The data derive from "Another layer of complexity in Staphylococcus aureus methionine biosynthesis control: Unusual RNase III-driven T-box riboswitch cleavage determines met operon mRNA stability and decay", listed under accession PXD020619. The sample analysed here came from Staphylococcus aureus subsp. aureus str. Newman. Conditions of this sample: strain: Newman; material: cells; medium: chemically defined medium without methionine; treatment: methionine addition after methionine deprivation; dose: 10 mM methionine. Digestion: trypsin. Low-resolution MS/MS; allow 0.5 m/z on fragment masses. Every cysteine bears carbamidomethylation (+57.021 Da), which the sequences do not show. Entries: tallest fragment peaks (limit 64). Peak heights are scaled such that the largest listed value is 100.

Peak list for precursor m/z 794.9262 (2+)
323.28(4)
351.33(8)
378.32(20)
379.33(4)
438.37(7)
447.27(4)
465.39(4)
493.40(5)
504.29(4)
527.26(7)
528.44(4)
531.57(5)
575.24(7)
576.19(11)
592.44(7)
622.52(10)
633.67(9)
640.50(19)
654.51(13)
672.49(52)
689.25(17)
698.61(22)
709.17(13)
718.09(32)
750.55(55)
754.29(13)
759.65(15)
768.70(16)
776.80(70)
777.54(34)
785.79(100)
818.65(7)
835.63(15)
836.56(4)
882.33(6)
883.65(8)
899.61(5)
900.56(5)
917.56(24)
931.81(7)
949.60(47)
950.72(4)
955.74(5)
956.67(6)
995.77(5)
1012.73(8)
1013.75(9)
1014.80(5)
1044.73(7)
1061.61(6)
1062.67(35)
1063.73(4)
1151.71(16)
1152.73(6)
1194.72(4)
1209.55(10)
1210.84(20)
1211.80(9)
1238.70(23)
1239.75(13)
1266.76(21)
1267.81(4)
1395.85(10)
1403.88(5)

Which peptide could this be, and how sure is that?
1) GK(+8.01)EGFINYPHSPVK(+8.01) (confidence 99%)

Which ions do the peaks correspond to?
prec-H2O++ (785.79), y6 (672.49), y8 (949.60), y9 (1062.67), b13++ (718.09), b8 (917.56), b11 (1238.70), y12++ (698.61), y11 (1266.76), b6 (640.50), b10 (1151.71), y7 (835.63), b11 13C (1239.75), y6-H2O (654.51), b6-H2O (622.52), y12 (1395.85), y3 (351.33), b5 (527.26), y7-NH3 (818.65), y4 (438.37), y9-H2O (1044.73), b10 13C (1152.73), b8-H2O (899.61), y8 13C (950.72), y11 13C (1267.81), b3 (323.28), y9 13C (1063.73), y7 13C (836.56)

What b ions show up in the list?
b3, b5, b6, b8, b10, b11 and b13.

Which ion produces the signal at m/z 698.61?
Peak at m/z 698.61, assigned y12++: the last 12 residues (EGFINYPHSPVK), charge 2+.

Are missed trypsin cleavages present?
No missed sites.

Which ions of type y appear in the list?
y3, y4, y6, y7, y8, y9, y11 and y12.